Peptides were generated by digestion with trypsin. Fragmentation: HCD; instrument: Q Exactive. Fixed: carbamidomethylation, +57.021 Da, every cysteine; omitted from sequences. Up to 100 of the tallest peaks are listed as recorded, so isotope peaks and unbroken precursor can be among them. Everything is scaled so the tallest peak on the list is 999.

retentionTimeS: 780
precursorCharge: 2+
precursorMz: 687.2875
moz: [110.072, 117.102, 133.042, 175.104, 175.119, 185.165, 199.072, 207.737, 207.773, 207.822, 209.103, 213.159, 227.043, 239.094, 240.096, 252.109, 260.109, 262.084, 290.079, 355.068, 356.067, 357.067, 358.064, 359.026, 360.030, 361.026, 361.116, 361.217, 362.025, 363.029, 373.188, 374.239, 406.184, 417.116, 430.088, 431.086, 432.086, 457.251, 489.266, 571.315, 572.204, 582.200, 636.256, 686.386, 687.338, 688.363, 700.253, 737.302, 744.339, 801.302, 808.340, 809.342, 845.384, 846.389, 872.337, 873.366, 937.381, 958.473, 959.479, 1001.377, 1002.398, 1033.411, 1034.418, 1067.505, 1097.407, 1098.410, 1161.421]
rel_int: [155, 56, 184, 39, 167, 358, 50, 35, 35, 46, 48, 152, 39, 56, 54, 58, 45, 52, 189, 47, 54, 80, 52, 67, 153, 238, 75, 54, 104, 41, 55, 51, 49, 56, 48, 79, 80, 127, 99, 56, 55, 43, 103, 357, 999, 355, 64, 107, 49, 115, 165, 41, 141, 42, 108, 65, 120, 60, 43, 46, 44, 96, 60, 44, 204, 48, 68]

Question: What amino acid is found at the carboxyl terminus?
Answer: R = arginine.

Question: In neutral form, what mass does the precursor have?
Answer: 1372.560 Da, where the mass equals 2 times (m/z − 1.00728).

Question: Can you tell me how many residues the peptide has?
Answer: A total of 11 residues.

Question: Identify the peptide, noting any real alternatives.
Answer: IVCEATM[Oxidation]M[Oxidation]CAR (high)

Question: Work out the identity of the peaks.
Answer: y1 at 175.12; y3 at 406.18; y5 at 700.25; y6 at 801.30; y7 at 872.34; y8 at 1001.38; y9 at 1161.42; b2 at 213.16; b3 at 373.19; y5-CH4SO at 636.26; y6-CH4SO at 737.30; y7-CH4SO at 808.34; y8-CH4SO at 937.38; y9-CH4SO at 1097.41; y9-H2O 2+ at 572.20; a2 at 185.17; int(CEA) at 361.12; imm(C(cam)) at 133.04; y7-CH4SO isotope at 809.34; y9-CH4SO isotope at 1098.41

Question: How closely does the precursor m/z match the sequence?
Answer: The m/z calculates to 687.2877, so the error is -0.2 ppm.

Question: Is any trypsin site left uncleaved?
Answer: Count: 0.

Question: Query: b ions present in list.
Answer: b2 and b3.